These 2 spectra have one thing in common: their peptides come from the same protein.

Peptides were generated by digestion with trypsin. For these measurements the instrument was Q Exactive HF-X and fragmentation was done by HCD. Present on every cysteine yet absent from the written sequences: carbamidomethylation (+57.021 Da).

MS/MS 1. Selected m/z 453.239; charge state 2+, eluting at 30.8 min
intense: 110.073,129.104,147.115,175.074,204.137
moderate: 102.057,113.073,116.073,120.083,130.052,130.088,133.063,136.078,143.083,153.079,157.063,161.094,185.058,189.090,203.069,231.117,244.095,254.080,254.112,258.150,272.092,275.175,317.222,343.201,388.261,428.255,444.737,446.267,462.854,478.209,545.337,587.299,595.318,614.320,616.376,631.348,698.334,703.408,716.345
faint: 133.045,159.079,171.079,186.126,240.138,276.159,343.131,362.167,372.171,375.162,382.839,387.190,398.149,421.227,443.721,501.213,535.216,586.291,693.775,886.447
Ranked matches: {"DSSAVELGK": "99%"}
Interpreted peaks:
102.057 Imm-E
129.104 y_1-H2O
130.088 y_1-NH3
147.115 y_1
175.074 a_2
185.058 b_2-H2O
186.126 y_2-H2O
203.069 b_2
204.137 y_2
240.138 int(SAV-H2O)
258.150 int(SAV)
272.092 b_3-H2O
317.222 y_3
343.131 b_4-H2O
343.201 y_7-H2O 2+
387.190 int(SAVE)
428.255 y_4-H2O
446.267 y_4
545.337 y_5
616.376 y_6
703.408 y_7

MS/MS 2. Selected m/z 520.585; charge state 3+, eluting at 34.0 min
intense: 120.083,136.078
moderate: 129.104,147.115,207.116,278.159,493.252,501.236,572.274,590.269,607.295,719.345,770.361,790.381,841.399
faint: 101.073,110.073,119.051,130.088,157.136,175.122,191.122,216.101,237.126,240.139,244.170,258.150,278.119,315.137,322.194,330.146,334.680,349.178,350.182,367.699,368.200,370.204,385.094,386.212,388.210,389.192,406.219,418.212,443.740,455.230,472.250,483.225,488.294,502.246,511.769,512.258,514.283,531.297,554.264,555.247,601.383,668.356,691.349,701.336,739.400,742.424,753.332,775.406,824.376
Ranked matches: {"KEQDAFAYNSQMK": "99%"}
Interpreted peaks:
101.073 Imm-Q
120.083 Imm-F
129.104 y_1-H2O
130.088 y_1-NH3
136.078 Imm-Y
147.115 y_1
216.101 int(SQ)
240.139 b_2-H2O
258.150 b_2
278.119 int(YN)
278.159 y_2
315.137 int(QDA)
330.146 int(NSQ)
368.200 b_3-H2O
386.212 b_3
388.210 y_3-H2O
389.192 y_3-NH3
406.219 y_3
483.225 b_4-H2O
493.252 y_4
501.236 b_4
554.264 b_5-H2O
555.247 b_5-NH3
572.274 b_5
590.269 y_5-NH3
607.295 y_5
691.349 a_6
701.336 b_6-H2O
719.345 b_6
753.332 y_6-NH3
770.361 y_6
790.381 b_7
824.376 y_7-NH3
841.399 y_7

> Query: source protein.
acetyl-CoA C-acetyltransferase (CKN69_05815, A0A7Z8G5I1, Carnobacterium divergens).

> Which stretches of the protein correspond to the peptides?
DSSAVELGK (23-31), KEQDAFAYNSQMK (173-185).

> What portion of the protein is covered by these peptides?
6% of the sequence (22 out of 389 residues).